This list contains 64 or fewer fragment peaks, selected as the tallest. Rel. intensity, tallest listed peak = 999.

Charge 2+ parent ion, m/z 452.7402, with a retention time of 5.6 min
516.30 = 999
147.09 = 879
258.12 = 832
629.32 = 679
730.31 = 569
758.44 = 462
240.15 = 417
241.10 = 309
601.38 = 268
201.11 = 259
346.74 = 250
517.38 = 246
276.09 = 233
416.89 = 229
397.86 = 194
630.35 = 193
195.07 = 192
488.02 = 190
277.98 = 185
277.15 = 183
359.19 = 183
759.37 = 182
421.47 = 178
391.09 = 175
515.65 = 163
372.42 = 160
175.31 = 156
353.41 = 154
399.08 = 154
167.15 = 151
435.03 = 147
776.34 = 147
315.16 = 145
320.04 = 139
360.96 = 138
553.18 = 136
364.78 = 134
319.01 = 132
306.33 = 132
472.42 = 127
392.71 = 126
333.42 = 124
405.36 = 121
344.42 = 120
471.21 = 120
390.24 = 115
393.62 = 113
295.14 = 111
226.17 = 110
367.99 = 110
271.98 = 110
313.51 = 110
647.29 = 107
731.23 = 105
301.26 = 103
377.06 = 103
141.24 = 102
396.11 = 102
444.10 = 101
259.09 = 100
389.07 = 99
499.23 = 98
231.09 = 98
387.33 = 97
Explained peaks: {"147.09": "y1+", "276.09": "y2+", "389.07": "y3+", "231.09": "b2+", "516.30": "b4+", "629.32": "b5+", "758.44": "b6+", "499.23": "b4-NH3+", "517.38": "b4+ iso1", "630.35": "b5+ iso1", "759.37": "b6+ iso1"}
Possible sequences:
1. ETERIEK 0.60

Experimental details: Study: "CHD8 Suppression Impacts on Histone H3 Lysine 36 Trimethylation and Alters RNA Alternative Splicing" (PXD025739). Organism(s): Homo sapiens. Recorded for this sample: strain: iPSC-derived neural progenitor line GM8330-8; material: nuclear fraction; treatment: CHD8 immunoprecipitation (antibody NB100-60418, C-terminal); extract: co-immunoprecipitate, in-gel trypsin digest. The digesting enzyme was trypsin. Instrument: Orbitrap Fusion, HCD. Fragment masses are of low resolution, good to about 0.5 m/z.